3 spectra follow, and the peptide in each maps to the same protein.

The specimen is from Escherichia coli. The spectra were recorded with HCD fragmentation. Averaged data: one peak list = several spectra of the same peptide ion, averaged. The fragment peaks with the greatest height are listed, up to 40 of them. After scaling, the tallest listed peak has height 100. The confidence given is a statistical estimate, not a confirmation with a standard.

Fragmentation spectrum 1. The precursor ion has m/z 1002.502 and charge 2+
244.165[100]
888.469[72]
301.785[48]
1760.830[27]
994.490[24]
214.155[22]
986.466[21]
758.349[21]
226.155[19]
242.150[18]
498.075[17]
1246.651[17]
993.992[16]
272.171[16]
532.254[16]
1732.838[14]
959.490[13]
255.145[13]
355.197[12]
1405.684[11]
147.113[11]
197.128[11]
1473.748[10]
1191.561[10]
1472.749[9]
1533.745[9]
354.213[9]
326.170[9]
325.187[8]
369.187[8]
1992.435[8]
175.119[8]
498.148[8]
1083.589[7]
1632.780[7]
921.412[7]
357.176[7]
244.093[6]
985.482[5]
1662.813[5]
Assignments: y1 +K (147.113), y2 +P (244.165), y4 +C[Carbamidomethyl]Q (532.254), y6 +PE (758.349), y7 +Y (921.412), y9 +NR (1191.561), y11 +TL (1405.684), y12 +Q (1533.745), b2 +QL (242.150), b9 (1083.589), b10 +Y (1246.651), b12 +PE (1472.749), b13 +C[Carbamidomethyl] (1632.780), b14 +Q (1760.830), y2-H2O (226.155), y3-H2O (354.213), y3-NH3 (355.197), b3-H2O (325.187), b3-NH3 (326.170), a2 (214.155), a14 (1732.838), precursor-NH3²⁺ (993.992), precursor-NH3²⁺ isotope (994.490), b12 isotope (1473.748)
Top hit: QLTQQTLNRYPEC[Carbamidomethyl]QPK
Estimated confidence: confident, 99%

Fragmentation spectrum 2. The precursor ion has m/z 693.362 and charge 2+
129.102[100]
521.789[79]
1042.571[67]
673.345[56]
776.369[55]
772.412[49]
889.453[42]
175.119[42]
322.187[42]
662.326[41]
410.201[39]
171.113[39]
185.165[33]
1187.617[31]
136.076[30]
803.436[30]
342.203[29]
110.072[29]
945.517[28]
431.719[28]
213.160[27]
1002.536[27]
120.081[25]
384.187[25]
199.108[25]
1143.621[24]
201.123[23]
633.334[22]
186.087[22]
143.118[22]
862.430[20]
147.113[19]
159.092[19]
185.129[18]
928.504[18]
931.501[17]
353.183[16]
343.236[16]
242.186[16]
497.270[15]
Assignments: y1 +R (175.119), y2 +F (322.187), y5 +PQD (662.326), y6 +N (776.369), y7 +I (889.453), y8 +L (1002.536), y10 +GQ (1187.617), b2 +PT (199.108), b4 +GQ (384.187), b5 +L (497.270), b8-H2O (803.436), b9-H2O (931.501), a2 (171.113), F immonium (120.081)
Top hit: PTGQLINPQDFR
Estimated confidence: confident, 99%

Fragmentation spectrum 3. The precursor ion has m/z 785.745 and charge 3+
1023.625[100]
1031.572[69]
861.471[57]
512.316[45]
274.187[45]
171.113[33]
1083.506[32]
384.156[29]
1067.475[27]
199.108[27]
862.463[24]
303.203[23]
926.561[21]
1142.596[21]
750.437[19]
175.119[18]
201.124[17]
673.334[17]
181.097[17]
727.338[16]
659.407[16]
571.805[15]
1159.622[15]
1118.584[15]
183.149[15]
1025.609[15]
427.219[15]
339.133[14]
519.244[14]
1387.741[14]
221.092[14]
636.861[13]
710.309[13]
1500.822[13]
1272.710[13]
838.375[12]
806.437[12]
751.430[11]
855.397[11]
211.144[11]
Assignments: y3 +GVK (303.203), y6 +KLD (659.407), y8 +SD (861.471), y10 +GI (1031.572), y11 +Q (1159.622), y12 +L (1272.710), y12²⁺ (636.861), y13 +D (1387.741), y14 +L (1500.822), b2 +PT (199.108), b4 +LD (427.219), b6 +NW (727.338), b7 +Q (855.397), b9 +LD (1083.506), y11-NH3 (1142.596), y11-NH3²⁺ (571.805), y15-NH3²⁺ (806.437), b2-H2O (181.097), b6-NH3 (710.309), b7-NH3 (838.375), a2 (171.113), int. IS (201.124), y8 isotope (862.463)
Top hit: PTLDNWQLDLQGISDKLDGVK
Estimated confidence: confident, 99%

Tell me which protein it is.
Histidinol-phosphate aminotransferase (hisC, P06986).

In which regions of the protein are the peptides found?
QLTQQTLNRYPECQPK (46-61), PTLDNWQLDLQGISDKLDGVK (128-148), PTGQLINPQDFR (158-169).

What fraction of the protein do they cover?
Coverage: 49 of 356 residues, 14%.